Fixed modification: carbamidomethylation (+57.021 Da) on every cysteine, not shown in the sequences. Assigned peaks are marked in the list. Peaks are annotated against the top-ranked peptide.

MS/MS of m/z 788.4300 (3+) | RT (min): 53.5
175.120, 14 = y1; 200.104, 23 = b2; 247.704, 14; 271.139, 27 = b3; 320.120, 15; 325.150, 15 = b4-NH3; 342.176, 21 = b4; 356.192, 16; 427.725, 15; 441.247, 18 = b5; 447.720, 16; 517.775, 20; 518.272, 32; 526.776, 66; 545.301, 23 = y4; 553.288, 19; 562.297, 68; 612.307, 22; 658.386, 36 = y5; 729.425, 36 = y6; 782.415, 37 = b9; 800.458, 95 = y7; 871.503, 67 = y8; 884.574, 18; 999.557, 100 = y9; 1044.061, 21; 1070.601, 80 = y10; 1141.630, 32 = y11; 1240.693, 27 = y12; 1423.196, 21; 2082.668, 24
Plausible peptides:
#1 QAAAVQAAAAQAAVAAQAAALEQLR (prob. 0.99)
Calculated monoisotopic mass: 2362.2717 Da; Mass error: -1.5 ppm; Source protein: AT-rich interactive domain-containing protein 3A (ARID3A, Q99856); Location: 426-450; Order taken from the database: Q1-A2, Q6-A9, A10-A13, E22-L24

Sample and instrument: Sample origin: Homo sapiens. MS2 fragmentation method: HCD.